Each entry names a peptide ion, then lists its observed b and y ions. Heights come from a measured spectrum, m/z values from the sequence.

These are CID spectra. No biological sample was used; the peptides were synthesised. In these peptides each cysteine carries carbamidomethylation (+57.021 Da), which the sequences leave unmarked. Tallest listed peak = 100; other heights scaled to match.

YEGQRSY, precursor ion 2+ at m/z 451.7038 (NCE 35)
Mz 182.0812 Int 11 "y1"
Mz 269.1132 Int 4 "y2"
Mz 293.1132 Int 48 "b2"
Mz 350.1347 Int 4 "b3"
Mz 361.1668 Int 13 "b6++"
Mz 370.1721 Int 21 "y6++"
Mz 425.2143 Int 12 "y3"
Mz 478.1932 Int 2 "b4"
Mz 553.2729 Int 3 "y4"
Mz 610.2944 Int 100 "y5"
Mz 634.2944 Int 3 "b5"
Mz 721.3264 Int 14 "b6"
Mz 739.3369 Int 14 "y6"

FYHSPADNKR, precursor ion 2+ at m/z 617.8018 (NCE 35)
Mz 175.1190 Int 5 "y1"
Mz 303.2139 Int 5 "y2"
Mz 394.2065 Int 2 "y7++"
Mz 409.6770 Int 5 "b7++"
Mz 417.2568 Int 26 "y3"
Mz 448.1979 Int 45 "b3"
Mz 462.7359 Int 86 "y8++"
Mz 530.7460 Int 3 "b9++"
Mz 532.2838 Int 5 "y4"
Mz 535.2300 Int 43 "b4"
Mz 544.2676 Int 16 "y9++"
Mz 603.3209 Int 45 "y5"
Mz 632.2827 Int 2 "b5"
Mz 700.3737 Int 100 "y6"
Mz 703.3198 Int 2 "b6"
Mz 787.4057 Int 67 "y7"
Mz 818.3468 Int 18 "b7"
Mz 924.4646 Int 19 "y8"
Mz 932.3897 Int 1 "b8"
Mz 1060.4846 Int 21 "b9"

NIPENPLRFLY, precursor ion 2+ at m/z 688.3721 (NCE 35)
Mz 228.1343 Int 2 "b2"
Mz 442.2336 Int 2 "y3"
Mz 541.2931 Int 11 "b9++"
Mz 568.2725 Int 2 "b5"
Mz 574.8086 Int 100 "y9++"
Mz 597.8351 Int 48 "b10++"
Mz 598.3348 Int 22 "y4"
Mz 631.3506 Int 4 "y10++"
Mz 665.3253 Int 2 "b6"
Mz 778.4094 Int 2 "b7"
Mz 808.4716 Int 3 "y6"
Mz 934.5105 Int 5 "b8"
Mz 1081.5789 Int 2 "b9"
Mz 1148.6099 Int 26 "y9"
Mz 1194.6630 Int 3 "b10"

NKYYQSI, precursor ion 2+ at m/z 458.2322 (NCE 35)
Mz 132.1019 Int 4 "y1"
Mz 219.1339 Int 63 "y2"
Mz 243.1452 Int 44 "b2"
Mz 347.1925 Int 21 "y3"
Mz 349.1689 Int 9 "b5++"
Mz 392.6848 Int 59 "b6++"
Mz 401.2107 Int 15 "y6++"
Mz 406.2085 Int 22 "b3"
Mz 510.2558 Int 15 "y4"
Mz 569.2719 Int 31 "b4"
Mz 673.3192 Int 94 "y5"
Mz 697.3304 Int 100 "b5"
Mz 784.3624 Int 50 "b6"
Mz 801.4141 Int 5 "y6"

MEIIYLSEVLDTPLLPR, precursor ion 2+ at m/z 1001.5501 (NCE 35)
Mz 374.1744 Int 4 "b3"
Mz 385.2558 Int 42 "y3"
Mz 487.2585 Int 4 "b4"
Mz 498.3398 Int 6 "y4"
Mz 512.3135 Int 7 "y9++"
Mz 595.3926 Int 100 "y5"
Mz 620.3508 Int 2 "y11++"
Mz 650.3218 Int 6 "b5"
Mz 696.4403 Int 52 "y6"
Mz 763.4059 Int 12 "b6"
Mz 811.4672 Int 35 "y7"
Mz 814.9666 Int 5 "y14++"
Mz 871.5085 Int 7 "y15++"
Mz 924.5513 Int 45 "y8"
Mz 936.0298 Int 56 "y16++"
Mz 979.4805 Int 11 "b8"
Mz 1023.6197 Int 19 "y9"
Mz 1078.5490 Int 39 "b9"
Mz 1152.6624 Int 6 "y10"
Mz 1191.6329 Int 35 "b10"
Mz 1239.6943 Int 14 "y11"
Mz 1306.6599 Int 14 "b11"
Mz 1407.7076 Int 68 "b12"
Mz 1504.7604 Int 8 "b13"
Mz 1515.8417 Int 20 "y13"
Mz 1617.8445 Int 37 "b14"
Mz 1628.9258 Int 6 "y14"
Mz 1730.9285 Int 43 "b15"
Mz 1827.9812 Int 7 "b16"

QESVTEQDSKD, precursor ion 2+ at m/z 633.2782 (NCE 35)
Mz 258.1085 Int 5 "b2"
Mz 262.1397 Int 8 "y2"
Mz 345.1405 Int 5 "b3"
Mz 349.1718 Int 31 "y3"
Mz 411.6774 Int 3 "y7++"
Mz 444.2089 Int 10 "b4"
Mz 461.2116 Int 8 "y8++"
Mz 464.1987 Int 41 "y4"
Mz 504.7276 Int 5 "y9++"
Mz 545.2566 Int 10 "b5"
Mz 566.7595 Int 31 "b10++"
Mz 569.2490 Int 8 "y10++"
Mz 592.2573 Int 44 "y5"
Mz 674.2991 Int 5 "b6"
Mz 721.2999 Int 38 "y6"
Mz 802.3577 Int 5 "b7"
Mz 822.3476 Int 100 "y7"
Mz 917.3847 Int 21 "b8"
Mz 921.4160 Int 13 "y8"
Mz 1004.4167 Int 18 "b9"
Mz 1008.4480 Int 49 "y9"